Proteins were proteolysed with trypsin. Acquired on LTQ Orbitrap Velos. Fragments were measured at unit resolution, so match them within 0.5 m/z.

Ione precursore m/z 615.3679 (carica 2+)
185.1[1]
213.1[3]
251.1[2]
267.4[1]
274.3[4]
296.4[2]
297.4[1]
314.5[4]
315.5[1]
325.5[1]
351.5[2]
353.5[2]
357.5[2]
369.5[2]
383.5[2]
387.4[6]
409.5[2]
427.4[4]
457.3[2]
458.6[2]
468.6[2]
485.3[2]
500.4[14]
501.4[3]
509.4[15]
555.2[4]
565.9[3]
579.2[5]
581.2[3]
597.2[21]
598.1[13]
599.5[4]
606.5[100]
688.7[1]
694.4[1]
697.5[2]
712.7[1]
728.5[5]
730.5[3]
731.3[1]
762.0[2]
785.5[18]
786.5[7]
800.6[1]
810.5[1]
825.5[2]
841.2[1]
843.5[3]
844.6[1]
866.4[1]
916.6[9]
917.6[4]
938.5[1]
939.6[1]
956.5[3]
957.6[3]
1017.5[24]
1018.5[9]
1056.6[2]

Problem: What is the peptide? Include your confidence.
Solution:
#1 VLTMGDILLVR, confident, 99%

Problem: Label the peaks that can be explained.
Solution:
606.5  p-H2O^2
1017.5  y9
785.5  y7
509.4  y9^2
500.4  y4
1018.5  y9 13C
916.6  y8
786.5  y7 13C
387.4  y3
728.5  y6
274.3  y2
917.6  y8 13C
599.5  b6-H2O
427.4  b4-H2O
843.5  b8
956.5  b9
213.1  b2
501.4  y4 13C
565.9  y10^2
730.5  b7
731.3  b7 13C
844.6  b8 13C

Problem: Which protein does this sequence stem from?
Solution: Uncharacterized transporter sll0640 (sll0640, P72958), residues 277 to 287.

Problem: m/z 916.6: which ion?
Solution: m/z 916.6 is assigned as y8, that is, the last 8 residues (MGDILLVR), charge 1+.

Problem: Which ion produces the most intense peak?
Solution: m/z 606.5, ion p-H2O^2, the whole peptide after loss of water.